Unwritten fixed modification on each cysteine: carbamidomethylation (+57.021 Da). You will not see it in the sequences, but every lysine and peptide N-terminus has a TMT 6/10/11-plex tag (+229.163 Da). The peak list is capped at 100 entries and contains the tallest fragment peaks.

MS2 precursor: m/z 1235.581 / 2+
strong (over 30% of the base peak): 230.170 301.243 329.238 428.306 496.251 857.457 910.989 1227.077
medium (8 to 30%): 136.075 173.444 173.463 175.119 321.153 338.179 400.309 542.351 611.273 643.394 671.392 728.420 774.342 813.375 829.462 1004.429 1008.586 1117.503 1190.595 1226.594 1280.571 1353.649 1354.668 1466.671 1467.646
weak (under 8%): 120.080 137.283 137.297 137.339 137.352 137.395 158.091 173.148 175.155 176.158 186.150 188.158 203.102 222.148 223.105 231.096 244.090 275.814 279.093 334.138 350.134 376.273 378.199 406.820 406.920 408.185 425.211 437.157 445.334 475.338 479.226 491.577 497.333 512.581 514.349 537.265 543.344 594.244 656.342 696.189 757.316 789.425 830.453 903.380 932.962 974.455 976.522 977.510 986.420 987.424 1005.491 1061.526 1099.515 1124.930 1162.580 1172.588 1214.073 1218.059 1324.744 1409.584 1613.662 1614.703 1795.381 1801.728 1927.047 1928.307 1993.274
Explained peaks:
175.119 y1
338.179 y2
425.211 y3
496.251 y4
611.273 y5
774.342 y6
903.380 y7
1004.429 y8
1117.503 y9
1280.571 y10
1466.671 y12
329.238 b1
428.306 b2
542.351 b3
671.392 b4
728.420 b5
857.457 b6
1061.526 b8
1190.595 b9
1353.649 b10
158.091 y1-NH3
321.153 y2-NH3
408.185 y3-NH3
479.226 y4-NH3
594.244 y5-NH3
757.316 y6-NH3
986.420 y8-H2O
987.424 y8-NH3
1099.515 y9-H2O
1172.588 b9-H2O
301.243 a1
400.309 a2
514.349 a3
643.394 a4
829.462 a6
1226.594 p-H2O²⁺
1227.077 p-NH3²⁺
203.102 internal TE-CO
231.096 internal TE
244.090 internal NE
334.138 internal GEF
350.134 internal GEY
378.199 internal YIT
120.080 immonium F
136.075 immonium Y
230.170 cleaved tag
Shortlist:
1) VVNEGEFGEYITEYDASYR (near certain)
Elemental formula: C108[13C]4H161N24[15N]O38; Intensity explained: 74%; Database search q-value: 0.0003; Neutral mass: 2469.147 Da

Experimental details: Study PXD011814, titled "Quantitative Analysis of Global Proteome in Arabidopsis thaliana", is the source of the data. Taxonomy: Arabidopsis thaliana. Recorded for this sample: material: seedling. Protein digestion was performed with trypsin. Setup: Q Exactive, HCD.